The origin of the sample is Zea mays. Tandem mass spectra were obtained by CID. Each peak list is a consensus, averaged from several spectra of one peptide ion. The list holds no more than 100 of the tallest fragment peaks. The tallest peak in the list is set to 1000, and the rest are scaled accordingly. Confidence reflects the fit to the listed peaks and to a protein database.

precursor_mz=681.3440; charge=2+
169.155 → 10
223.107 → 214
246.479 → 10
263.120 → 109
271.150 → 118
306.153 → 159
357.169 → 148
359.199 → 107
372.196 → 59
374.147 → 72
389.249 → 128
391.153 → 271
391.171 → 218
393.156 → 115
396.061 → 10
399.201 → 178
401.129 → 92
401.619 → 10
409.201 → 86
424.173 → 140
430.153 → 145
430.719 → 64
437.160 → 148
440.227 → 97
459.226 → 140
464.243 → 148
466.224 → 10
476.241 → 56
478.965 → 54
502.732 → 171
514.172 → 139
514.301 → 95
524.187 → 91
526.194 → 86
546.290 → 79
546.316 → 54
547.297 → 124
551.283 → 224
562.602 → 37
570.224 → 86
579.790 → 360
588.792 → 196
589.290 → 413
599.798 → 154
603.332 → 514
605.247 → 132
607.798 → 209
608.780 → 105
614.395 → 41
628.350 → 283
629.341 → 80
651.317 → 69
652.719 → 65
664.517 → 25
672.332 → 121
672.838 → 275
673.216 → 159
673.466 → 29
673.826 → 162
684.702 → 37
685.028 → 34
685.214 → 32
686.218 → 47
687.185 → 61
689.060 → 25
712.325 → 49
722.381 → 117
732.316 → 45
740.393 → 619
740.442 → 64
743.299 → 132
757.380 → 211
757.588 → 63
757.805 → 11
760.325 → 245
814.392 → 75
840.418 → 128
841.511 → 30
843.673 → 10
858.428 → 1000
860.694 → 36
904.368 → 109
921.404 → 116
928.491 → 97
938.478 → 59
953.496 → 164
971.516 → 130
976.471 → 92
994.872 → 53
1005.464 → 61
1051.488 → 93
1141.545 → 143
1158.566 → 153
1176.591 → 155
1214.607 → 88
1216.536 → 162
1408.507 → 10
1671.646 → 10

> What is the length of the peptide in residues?
Peptide length = 12 residues.

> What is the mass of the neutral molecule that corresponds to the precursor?
The calculation (m/z − 1.00728) × 2 returns 1360.673 Da.

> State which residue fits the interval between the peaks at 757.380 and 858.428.
Gap: 101.048 | Match: threonine (T) | Residue mass: 101.048

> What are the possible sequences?
  FGGELTENRPNK, secure, 99%

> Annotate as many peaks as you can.
357.169 is int. GGEL, 391.153 is b4, 502.732 is b9^2, 514.301 is y4, 607.798 is y11^2, 628.350 is y5, 672.332 is precursor-H2O^2, 672.838 is precursor-NH3^2, 757.380 is y6, 840.418 is y7-H2O, 858.428 is y7, 953.496 is y8-H2O, 971.516 is y8, 1214.607 is y11